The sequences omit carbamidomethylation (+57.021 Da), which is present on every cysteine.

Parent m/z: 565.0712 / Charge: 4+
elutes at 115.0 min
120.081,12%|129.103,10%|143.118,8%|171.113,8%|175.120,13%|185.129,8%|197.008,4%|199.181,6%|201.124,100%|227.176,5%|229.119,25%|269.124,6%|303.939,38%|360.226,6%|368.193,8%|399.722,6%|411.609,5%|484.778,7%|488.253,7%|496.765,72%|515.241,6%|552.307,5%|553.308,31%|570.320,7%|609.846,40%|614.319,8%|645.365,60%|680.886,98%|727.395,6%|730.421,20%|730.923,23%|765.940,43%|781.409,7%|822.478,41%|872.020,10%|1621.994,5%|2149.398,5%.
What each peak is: y1 +R 175.120; y8(2+) 496.765; y9(2+) +L 553.308; y10(2+) +L 609.846; y11(2+) +A 645.365; y12(2+) +A 680.886; y13(2+) +V 730.421; y14(2+) +A 765.940; y15(2+) +L 822.478; y16(2+) +V 872.020; b2 +DI 229.119; b5 +ANT 515.241; b6 +V 614.319; b7 +L 727.395; y8-NH3(2+) 488.253; b8-NH3 781.409; a2 201.124; int AV-CO 143.118; int AV 171.113; int IA 185.129; int LL-CO 199.181; int LL 227.176; y13(2+) isotope 730.923
Interpretation: DIANTVLAVAALLPACRPHVR
Est. probability: 99%
Mods: only the fixed ones
Molecular formula: C99H169N31O27S
Explained intensity: 84%
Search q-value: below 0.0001
Taxon: Mus musculus
Stretches of unproven order: D1-I2, A3-T5, P14-V20

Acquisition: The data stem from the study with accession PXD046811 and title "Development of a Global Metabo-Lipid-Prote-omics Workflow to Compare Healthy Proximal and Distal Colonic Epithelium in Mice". This sample is of Mus musculus origin. Conditions of this sample: genotype: wild type; health: healthy. Peptides were generated by digestion with trypsin. Which instrument and fragmentation? Q Exactive HF-X and HCD.